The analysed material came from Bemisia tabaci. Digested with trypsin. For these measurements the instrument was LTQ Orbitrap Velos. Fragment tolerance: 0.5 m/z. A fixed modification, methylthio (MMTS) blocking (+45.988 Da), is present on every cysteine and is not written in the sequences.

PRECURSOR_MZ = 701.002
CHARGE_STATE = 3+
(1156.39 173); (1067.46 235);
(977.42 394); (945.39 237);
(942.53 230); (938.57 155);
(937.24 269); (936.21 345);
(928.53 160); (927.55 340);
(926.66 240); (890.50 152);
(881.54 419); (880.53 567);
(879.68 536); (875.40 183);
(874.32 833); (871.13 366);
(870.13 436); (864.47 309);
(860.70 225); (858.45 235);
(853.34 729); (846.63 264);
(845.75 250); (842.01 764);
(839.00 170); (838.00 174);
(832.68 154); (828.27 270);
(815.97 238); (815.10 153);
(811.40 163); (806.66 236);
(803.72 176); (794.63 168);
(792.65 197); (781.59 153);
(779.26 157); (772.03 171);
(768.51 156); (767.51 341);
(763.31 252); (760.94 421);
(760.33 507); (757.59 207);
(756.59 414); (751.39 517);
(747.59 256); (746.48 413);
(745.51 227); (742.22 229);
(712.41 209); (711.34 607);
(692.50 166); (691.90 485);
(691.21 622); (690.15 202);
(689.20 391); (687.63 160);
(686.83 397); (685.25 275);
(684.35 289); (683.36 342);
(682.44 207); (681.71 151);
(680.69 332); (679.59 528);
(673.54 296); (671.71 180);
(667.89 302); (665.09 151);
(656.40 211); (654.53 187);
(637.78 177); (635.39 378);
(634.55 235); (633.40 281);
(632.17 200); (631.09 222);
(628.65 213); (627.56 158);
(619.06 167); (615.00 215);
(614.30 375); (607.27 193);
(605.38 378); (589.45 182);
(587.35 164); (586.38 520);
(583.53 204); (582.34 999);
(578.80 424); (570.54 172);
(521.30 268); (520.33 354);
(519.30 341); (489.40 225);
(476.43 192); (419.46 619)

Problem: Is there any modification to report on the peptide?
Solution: No.

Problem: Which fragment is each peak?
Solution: 582.34 [y4], 874.32 [y6], 842.01 [b14^2+], 419.46 [y3], 711.34 [y5], 751.39 [b7], 760.33 [b13^2+], 578.80 [b10^2+], 614.30 [b11^2+], 864.47 [b8], 945.39 [y7], 712.41 [y5 isotope], 583.53 [y4 isotope], 875.40 [y6 isotope], 890.50 [b15^2+]

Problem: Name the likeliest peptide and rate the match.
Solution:
1) KTDSFTALYEAYEYPFR, probability 99%